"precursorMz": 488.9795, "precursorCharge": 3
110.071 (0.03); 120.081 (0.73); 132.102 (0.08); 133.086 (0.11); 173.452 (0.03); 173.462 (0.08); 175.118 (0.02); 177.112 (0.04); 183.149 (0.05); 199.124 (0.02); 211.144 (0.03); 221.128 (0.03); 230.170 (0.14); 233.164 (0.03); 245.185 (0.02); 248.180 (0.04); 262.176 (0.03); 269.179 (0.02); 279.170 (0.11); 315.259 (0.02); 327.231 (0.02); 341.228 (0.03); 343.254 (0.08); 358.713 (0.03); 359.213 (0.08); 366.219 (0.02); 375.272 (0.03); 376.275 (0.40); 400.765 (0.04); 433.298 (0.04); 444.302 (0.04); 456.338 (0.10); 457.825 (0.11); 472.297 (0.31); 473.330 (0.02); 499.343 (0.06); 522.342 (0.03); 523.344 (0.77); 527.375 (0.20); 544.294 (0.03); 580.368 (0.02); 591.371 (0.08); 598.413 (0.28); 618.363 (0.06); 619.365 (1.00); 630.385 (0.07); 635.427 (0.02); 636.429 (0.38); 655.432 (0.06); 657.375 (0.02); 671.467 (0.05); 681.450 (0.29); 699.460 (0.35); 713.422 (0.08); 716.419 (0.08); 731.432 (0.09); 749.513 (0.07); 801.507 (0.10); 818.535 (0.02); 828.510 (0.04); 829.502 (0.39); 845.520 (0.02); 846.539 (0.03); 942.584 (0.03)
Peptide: [TMT6plex]-ELFPLLFK[TMT6plex]
Match confidence: secure
Lower-ranked matches: none found
Precursor error: +0.6 ppm; Bonds covered: 7 of 7; Protein match: Leucine-rich repeat-containing protein 14 (LRRC14, Q15048); Residues: 29-36; Species: Homo sapiens; Neutral mass: 1463.917 Da; Residues whose order the peaks leave open: none
Marked peaks: {"F immonium": 120.081, "internal PL-CO": 183.149, "internal PL": 211.144, "cleaved tag": 230.170, "y2^2": 262.176, "b1": 359.213, "y1": 376.275, "a2": 444.302, "b2": 472.297, "y2": 523.344, "a3": 591.371, "b3": 619.365, "y3": 636.429, "b4": 716.419, "y4": 749.513, "a5": 801.507, "b5": 829.502, "b6": 942.584}

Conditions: The sample was sourced from Homo sapiens. Experimental condition: material: sperm from semen; clinical group: normal. Protease used: trypsin. Data were collected with HCD fragmentation on Orbitrap Fusion.